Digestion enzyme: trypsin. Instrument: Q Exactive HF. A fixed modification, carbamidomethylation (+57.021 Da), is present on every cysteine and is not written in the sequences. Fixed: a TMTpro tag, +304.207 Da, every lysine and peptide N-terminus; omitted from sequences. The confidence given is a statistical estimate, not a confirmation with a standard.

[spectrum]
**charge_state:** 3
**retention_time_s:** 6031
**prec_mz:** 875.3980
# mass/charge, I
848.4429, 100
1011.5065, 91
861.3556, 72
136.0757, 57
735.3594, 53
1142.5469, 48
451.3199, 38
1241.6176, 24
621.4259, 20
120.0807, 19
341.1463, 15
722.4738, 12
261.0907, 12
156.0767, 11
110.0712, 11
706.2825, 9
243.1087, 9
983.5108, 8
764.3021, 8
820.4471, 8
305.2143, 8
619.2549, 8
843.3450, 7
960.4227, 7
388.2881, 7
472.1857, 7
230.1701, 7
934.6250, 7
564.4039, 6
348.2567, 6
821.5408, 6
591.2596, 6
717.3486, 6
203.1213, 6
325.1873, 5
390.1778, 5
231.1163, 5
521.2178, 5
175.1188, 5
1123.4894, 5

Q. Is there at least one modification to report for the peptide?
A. Modifications to report: none.

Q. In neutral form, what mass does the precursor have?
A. It comes to 2623.172 Da, via (m/z − 1.00728) × 3.

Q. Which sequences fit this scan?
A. DNSNLYMVMEYVPGGEMFSH, high

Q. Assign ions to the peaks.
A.
156.0767	y1
243.1087	y2
390.1778	y3
521.2178	y4
764.3021	y7
861.3556	y8
960.4227	y9
1123.4894	y10
735.3594	b4
848.4429	b5
1011.5065	b6
1142.5469	b7
1241.6176	b8
843.3450	y8-H2O
717.3486	b4-H2O
820.4471	a5
983.5108	a6
203.1213	internal MV-CO
231.1163	internal MV
261.0907	internal ME
341.1463	internal PGGE
472.1857	internal PGGEM
619.2549	internal PGGEMF
110.0712	immonium H
120.0807	immonium F
136.0757	immonium Y
305.2143	tag ion